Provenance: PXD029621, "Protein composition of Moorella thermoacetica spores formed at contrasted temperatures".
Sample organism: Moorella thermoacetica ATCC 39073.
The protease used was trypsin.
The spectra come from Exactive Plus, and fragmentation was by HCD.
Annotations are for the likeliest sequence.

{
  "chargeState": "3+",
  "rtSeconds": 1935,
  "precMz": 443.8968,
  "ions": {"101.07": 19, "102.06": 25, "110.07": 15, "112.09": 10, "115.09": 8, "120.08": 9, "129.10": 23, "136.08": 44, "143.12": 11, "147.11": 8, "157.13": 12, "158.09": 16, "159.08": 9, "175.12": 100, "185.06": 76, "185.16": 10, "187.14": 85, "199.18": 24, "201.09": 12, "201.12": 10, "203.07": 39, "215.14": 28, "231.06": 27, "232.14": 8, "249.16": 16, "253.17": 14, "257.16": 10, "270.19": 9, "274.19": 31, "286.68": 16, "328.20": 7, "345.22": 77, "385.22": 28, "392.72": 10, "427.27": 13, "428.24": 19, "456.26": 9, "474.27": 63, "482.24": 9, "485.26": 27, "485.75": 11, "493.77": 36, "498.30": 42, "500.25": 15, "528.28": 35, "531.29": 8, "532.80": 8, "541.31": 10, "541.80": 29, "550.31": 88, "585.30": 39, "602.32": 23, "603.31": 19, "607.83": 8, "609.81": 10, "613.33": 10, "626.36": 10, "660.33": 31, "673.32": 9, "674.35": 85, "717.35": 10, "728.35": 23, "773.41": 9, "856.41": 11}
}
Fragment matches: 175.12 -> y1; 274.19 -> y2; 345.22 -> y3; 474.27 -> y4; 602.32 -> y5; 717.35 -> y6; 493.77 -> y8(2+); 550.31 -> y9(2+); 607.83 -> y10(2+); 231.06 -> b2; 500.25 -> b4; 613.33 -> b5; 728.35 -> b6; 856.41 -> b7; 158.09 -> y1-17; 257.16 -> y2-17; 328.20 -> y3-17; 456.26 -> y4-18; 585.30 -> y5-17; 485.26 -> y8-17(2+); 541.31 -> y9-18(2+); 541.80 -> y9-17(2+); 482.24 -> b4-18; 203.07 -> a2; 201.09 -> internal EA; 270.19 -> internal IR; 385.22 -> internal DIR; 498.30 -> internal DIRI; 101.07 -> Q immonium; 102.06 -> E immonium; 112.09 -> R-17 immonium
Possible peptides: {"DDIRIDQEAVR": 0.99}
Molecular formula: C54H92N18O21 | Monoisotopic mass: 1328.6684 Da | Matched intensity: 55% | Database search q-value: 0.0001 | Measured neutral mass: 1328.669 Da